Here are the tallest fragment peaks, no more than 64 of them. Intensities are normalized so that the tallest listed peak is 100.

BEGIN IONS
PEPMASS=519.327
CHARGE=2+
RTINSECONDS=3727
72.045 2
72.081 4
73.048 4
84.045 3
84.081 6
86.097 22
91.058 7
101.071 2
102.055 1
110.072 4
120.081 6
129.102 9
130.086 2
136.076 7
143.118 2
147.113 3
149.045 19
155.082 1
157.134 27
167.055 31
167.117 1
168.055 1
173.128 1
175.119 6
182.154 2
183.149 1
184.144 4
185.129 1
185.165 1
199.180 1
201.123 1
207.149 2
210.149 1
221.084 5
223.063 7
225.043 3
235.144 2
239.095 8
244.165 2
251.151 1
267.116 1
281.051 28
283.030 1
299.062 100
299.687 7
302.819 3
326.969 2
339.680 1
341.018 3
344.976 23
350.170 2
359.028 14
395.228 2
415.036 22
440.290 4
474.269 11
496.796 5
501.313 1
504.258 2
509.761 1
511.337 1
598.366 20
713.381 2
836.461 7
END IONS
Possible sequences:
1) ALVDKHKVK, probability 0.85
Formula: C47H84N14O12 | Bond coverage: 3 of 8 | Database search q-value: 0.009 | Protein match: C-terminal-binding protein 2 (Ctbp2, P56546) | Position in protein: 2-10 | Neutral mass: 1036.639 Da | Stretches of unproven order: A1-L2, V3-K5, H6-V8
Fragment annotation:
72.081 imm. V
84.081 imm. K-17
86.097 imm. L/I
110.072 imm. H
129.102 y1-18
130.086 y1-17
147.113 y1
157.134 a2
167.117 b2-18
185.129 b2
511.337 y4

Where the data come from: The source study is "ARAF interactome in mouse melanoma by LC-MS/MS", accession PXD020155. Sample origin: Mus musculus. Recorded for this sample: strain: NRAS-mutated mouse melanoma cells; material: cultured melanoma cells; medium: HAM F-12 with 10% fetal bovine serum; extract: anti-ARAF immunoprecipitation, on-bead tryptic digest. The proteins were cleaved with trypsin. Instrument: Q Exactive HF-X, HCD.